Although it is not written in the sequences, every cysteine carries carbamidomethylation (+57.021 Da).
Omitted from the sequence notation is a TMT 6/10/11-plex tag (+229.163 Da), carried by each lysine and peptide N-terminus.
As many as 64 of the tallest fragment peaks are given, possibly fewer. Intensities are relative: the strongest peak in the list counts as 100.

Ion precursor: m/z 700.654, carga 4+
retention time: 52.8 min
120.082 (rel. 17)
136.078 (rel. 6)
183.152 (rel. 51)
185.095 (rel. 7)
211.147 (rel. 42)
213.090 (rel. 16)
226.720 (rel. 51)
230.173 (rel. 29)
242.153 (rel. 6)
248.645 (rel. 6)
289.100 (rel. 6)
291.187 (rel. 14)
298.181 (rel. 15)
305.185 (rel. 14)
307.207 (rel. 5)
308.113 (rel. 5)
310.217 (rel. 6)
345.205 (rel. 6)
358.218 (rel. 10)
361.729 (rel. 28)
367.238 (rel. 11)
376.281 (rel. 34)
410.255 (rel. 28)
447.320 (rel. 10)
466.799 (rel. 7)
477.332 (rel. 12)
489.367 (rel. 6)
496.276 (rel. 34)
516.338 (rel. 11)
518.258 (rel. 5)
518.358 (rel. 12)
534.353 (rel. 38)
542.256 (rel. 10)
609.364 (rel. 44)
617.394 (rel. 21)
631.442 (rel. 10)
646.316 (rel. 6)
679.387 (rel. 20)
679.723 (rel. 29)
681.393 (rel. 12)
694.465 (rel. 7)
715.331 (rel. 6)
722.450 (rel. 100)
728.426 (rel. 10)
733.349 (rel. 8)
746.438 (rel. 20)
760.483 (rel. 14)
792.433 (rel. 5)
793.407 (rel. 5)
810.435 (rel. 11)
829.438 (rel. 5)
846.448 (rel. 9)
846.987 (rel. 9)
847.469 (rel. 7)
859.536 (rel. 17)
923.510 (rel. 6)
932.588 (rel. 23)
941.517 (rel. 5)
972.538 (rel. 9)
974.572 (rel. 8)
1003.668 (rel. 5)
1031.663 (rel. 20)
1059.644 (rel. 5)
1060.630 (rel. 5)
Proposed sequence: HELLPLVPLFCQSLLEM(+15.99)GTK [99%]
Mods: oxidation on M17
Intensity explained: 68%
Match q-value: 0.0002
Interpreted peaks: 120.082 imm. F, 183.152 internal LP-CO, 211.147 internal LP, 230.173 cleaved tag, 248.645 b2^2+, 289.100 internal CQ, 305.185 b3^2+, 308.113 internal FC, 310.217 internal PLV, 358.218 internal PLF, 361.729 b4^2+, 367.238 b1, 376.281 y1, 410.255 b5^2+, 466.799 b6^2+, 477.332 y2, 496.276 b2, 516.338 b7^2+, 518.258 internal PLFC, 534.353 y3, 609.364 b3, 617.394 y4-CH4SO, 646.316 internal PLFCQ, 681.393 y4, 694.465 a4, 722.450 b4, 733.349 internal PLFCQS, 746.438 y5-CH4SO, 792.433 y5-H2O, 793.407 y5-NH3, 810.435 y5, 923.510 y6, 932.588 b6, 1003.668 a7, 1031.663 b7, 1059.644 y8-CH4SO, 1060.630 y8-CH4SO isotope

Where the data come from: Organism: Arabidopsis thaliana. Sample details: material: whole seedlings. The digesting enzyme was trypsin. Mass spectrometer: Q Exactive. Fragmentation method: HCD.